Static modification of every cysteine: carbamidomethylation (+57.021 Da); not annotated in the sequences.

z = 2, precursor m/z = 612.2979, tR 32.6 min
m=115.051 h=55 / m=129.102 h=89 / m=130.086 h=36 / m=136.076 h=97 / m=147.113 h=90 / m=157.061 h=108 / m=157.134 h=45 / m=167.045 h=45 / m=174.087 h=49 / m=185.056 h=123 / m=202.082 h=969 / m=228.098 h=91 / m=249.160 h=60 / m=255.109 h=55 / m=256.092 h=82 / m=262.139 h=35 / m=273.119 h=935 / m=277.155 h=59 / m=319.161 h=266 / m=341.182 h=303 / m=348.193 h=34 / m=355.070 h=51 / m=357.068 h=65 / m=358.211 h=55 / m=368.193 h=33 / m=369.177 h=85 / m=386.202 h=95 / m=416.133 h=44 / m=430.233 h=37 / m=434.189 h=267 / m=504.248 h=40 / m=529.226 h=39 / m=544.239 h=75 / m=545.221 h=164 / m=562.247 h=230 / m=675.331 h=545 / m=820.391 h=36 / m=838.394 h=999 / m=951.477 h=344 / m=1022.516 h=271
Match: SNALYLQDGDK
Est. probability: 99%
Next best: n/a
Modifications: none
Intensity explained: 87%
Source protein: Outer dynein arm-docking complex subunit 4 (ODAD4, Q96NG3)
Location: 37-47
Taxon: Homo sapiens
Precursor neutral mass: 1222.581 Da
Order taken from the database: S1-N2
What each peak is: y1+ = 147.11 | y2+ = 262.14 | y3+ = 319.16 | y4+ = 434.19 | y5+ = 562.25 | y6+ = 675.33 | y7+ = 838.39 | y8+ = 951.48 | y9+ = 1022.52 | b2+ = 202.08 | b3+ = 273.12 | b4+ = 386.20 | y1-H2O+ = 129.10 | y1-NH3+ = 130.09 | y5-H2O+ = 544.24 | y5-NH3+ = 545.22 | y7-H2O+ = 820.39 | b2-NH3+ = 185.06 | b3-H2O+ = 255.11 | b3-NH3+ = 256.09 | b4-H2O+ = 368.19 | b4-NH3+ = 369.18 | a2+ = 174.09 | a4+ = 358.21 | int LY-CO = 249.16 | int LY = 277.16 | int ALY = 348.19 | immonium Y = 136.08

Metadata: Source organism: Homo sapiens. Method used for fragmentation: HCD.